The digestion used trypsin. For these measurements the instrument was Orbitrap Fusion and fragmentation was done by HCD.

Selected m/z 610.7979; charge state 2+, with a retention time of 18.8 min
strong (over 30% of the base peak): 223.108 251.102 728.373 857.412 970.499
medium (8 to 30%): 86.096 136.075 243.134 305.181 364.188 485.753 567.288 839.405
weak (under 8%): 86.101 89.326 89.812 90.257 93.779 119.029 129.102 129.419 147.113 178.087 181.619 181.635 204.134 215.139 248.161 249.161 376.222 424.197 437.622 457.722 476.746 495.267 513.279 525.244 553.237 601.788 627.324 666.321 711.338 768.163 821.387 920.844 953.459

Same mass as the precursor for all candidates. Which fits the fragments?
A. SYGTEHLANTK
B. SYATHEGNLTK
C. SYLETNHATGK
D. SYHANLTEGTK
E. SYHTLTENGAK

Option C.

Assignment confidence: 0.99
Peak annotations: 86.096 [Imm-L/I], 129.102 [y1-H2O], 136.075 [Imm-Y], 147.113 [y1], 204.134 [y2], 215.139 [internal LE-CO], 223.108 [a2], 243.134 [internal LE], 251.102 [b2], 305.181 [y3], 364.188 [b3], 376.222 [y4], 424.197 [internal TNHA], 476.746 [y9-H2O 2+], 485.753 [y9 2+], 495.267 [y5-H2O], 513.279 [y5], 567.288 [y10 2+], 601.788 [prec-H2O 2+], 627.324 [y6], 711.338 [y7-NH3], 728.373 [y7], 839.405 [y8-H2O], 857.412 [y8], 953.459 [y9-NH3], 970.499 [y9]